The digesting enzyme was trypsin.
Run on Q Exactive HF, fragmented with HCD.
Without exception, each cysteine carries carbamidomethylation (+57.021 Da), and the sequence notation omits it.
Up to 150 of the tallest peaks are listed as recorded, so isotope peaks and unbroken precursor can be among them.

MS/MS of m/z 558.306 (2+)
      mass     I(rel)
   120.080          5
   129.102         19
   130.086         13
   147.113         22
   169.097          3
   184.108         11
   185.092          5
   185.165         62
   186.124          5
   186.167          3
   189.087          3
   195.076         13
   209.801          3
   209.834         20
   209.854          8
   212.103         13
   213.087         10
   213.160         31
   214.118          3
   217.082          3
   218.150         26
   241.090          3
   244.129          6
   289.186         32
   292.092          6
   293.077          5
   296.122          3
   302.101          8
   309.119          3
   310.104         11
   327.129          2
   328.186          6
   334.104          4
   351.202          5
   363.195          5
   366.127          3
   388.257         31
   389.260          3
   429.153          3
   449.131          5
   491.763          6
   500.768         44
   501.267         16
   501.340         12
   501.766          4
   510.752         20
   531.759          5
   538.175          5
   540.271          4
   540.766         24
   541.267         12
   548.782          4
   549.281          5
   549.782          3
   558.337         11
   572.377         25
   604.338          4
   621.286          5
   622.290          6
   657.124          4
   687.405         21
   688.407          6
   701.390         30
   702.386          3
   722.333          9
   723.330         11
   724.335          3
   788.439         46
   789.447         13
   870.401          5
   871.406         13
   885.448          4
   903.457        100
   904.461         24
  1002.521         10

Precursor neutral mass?
1114.597 Da, i.e. (m/z − 1.00728) × 2.

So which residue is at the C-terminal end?
Arginine, symbol R.

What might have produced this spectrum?
IVDSPQITSR
Probability correct: 0.99

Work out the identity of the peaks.
185.165 a2
186.167 a2 isotope
213.160 b2
328.186 b3
351.202 y6++
363.195 y3
604.338 y5
701.390 y6
788.439 y7
789.447 y7 isotope
885.448 y8-H2O
903.457 y8
904.461 y8 isotope
1002.521 y9

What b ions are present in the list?
b2 and b3.

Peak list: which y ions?
y3, y5, y6, y7, y8 and y9.

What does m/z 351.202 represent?
The peak at m/z 351.202 belongs to y6++, i.e. the last 6 residues (PQITSR), charge 2+.